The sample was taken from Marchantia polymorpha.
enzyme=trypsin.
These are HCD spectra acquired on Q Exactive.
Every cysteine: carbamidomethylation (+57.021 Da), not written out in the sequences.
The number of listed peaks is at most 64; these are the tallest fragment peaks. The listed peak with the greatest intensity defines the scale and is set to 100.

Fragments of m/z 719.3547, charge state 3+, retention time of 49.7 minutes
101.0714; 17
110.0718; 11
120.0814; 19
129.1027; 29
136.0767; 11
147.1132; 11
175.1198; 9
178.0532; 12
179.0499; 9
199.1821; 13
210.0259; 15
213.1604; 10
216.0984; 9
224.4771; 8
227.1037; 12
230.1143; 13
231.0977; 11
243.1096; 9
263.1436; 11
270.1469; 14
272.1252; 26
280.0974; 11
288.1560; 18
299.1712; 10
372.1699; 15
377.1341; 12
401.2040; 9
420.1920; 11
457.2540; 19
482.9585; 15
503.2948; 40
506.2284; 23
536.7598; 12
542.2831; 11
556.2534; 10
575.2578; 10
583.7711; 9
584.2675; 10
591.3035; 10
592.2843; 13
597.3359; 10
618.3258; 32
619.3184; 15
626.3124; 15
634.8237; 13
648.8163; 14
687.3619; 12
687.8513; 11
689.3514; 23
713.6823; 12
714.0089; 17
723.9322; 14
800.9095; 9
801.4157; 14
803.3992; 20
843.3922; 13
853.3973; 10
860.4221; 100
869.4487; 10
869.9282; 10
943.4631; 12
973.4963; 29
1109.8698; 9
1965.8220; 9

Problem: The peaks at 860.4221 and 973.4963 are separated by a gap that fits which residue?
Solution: Measured gap 113.0742 versus residue mass 113.0841: a match to leucine or isoleucine (L/I).

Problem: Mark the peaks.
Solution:
mz,ion
101.0714,Q immonium
110.0718,H immonium
120.0814,F immonium
175.1198,y1
216.0984,internal GAS
243.1096,internal NQ
272.1252,b3
299.1712,internal QLG
503.2948,y5
542.2831,y11-H2O^2
556.2534,b5
583.7711,b11-NH3^2
584.2675,b11-NH3^2 13C
592.2843,b11^2
618.3258,y6
648.8163,b12^2
689.3514,y7
713.6823,prec-NH3^3
800.9095,y16^2
801.4157,y16^2 13C
803.3992,y8
843.3922,y9-NH3
860.4221,y9
869.4487,y17^2
973.4963,y10

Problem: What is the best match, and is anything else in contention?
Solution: DGVFHGKAENQLGNADGASLR, almost certain